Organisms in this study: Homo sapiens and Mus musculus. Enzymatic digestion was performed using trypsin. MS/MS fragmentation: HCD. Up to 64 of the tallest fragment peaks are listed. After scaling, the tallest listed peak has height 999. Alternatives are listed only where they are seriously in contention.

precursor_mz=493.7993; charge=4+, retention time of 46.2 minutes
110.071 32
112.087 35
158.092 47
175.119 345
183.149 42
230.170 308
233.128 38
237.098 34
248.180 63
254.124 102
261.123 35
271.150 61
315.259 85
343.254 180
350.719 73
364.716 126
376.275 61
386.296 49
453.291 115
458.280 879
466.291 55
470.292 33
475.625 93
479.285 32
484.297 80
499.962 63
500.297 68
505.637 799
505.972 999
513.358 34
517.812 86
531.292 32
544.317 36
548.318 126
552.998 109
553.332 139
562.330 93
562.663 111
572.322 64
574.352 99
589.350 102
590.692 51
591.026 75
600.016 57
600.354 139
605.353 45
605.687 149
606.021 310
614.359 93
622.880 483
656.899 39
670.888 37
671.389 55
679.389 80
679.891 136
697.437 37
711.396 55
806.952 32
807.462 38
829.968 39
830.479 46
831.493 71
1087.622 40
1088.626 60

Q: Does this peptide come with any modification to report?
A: Yes. Reportable: a TMT 6/10/11-plex tag on the N-terminus and a TMT 6/10/11-plex tag on K8.

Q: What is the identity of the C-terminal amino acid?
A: R, that is, arginine.

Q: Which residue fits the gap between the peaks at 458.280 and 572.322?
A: Delta = 114.042; match: asparagine (N) (residue mass 114.043).

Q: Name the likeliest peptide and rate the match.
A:
  [TMT6plex]-IDNRPLEK[TMT6plex]PYIR (confidence 99%)

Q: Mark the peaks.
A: y1 (175.119), y4 (548.318), y5++ (453.291), y6++ (517.812), y7++ (574.352), y8++ (622.880), y10+++ (505.637), b1 (343.254), b2 (458.280), b3 (572.322), b4++ (364.716), b8+++ (475.625), b10+++ (562.330), y1-NH3 (158.092), y4-NH3 (531.292), y11-NH3++ (806.952), b4-NH3 (711.396), b5-H2O (807.462), a1 (315.259), internal PY-CO (233.128), internal PY (261.123), internal NR (271.150), imm R-NH3 (112.087), whole tag (230.170), y10+++ isotope (505.972), b10+++ isotope (562.663)

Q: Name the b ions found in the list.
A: b1, b2, b3, b4, b8 and b10.

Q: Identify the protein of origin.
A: Protein PRRC2C (Prrc2c, Q3TLH4, Mus musculus), residues 1286 to 1297.

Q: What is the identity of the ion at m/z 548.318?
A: The m/z 548.318 peak is y4, meaning the last 4 residues (PYIR), charge 1+.